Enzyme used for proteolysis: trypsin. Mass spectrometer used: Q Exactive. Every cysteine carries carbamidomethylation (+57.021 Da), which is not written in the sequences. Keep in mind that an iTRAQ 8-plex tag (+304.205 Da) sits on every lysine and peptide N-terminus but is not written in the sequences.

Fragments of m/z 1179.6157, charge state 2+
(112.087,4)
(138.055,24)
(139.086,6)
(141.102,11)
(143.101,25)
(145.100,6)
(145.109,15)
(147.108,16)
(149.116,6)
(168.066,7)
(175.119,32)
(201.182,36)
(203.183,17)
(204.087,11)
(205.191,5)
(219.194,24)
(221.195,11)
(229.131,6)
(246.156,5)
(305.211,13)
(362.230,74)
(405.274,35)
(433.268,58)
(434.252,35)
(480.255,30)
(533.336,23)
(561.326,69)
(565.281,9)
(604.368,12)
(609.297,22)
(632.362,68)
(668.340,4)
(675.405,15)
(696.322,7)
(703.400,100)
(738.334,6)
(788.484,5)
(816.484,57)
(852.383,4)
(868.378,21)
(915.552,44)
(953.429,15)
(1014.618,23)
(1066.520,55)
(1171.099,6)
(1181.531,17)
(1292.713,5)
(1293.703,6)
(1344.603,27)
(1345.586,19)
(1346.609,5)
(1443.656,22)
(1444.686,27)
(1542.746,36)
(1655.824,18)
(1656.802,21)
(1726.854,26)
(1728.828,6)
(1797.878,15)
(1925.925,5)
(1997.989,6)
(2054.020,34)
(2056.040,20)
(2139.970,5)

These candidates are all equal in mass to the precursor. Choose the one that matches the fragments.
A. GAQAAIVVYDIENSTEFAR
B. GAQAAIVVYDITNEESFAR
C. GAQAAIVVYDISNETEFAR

B fits best.

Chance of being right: 99%
Labelled peaks: 112.087 [imm(R-NH3)] | 175.119 [y1] | 229.131 [y2-NH3] | 246.156 [y2] | 305.211 [tag ion] | 362.230 [b1] | 405.274 [a2] | 433.268 [b2] | 480.255 [y4] | 533.336 [a3] | 561.326 [b3] | 604.368 [a4] | 609.297 [y5] | 632.362 [b4] | 675.405 [a5] | 703.400 [b5] | 738.334 [y6] | 788.484 [a6] | 816.484 [b6] | 852.383 [y7] | 915.552 [b7] | 953.429 [y8] | 1014.618 [b8] | 1066.520 [y9] | 1171.099 [p-NH3^2] | 1181.531 [y10] | 1292.713 [b10] | 1344.603 [y11] | 1443.656 [y12] | 1542.746 [y13] | 1655.824 [y14] | 1726.854 [y15] | 1797.878 [y16] | 1925.925 [y17]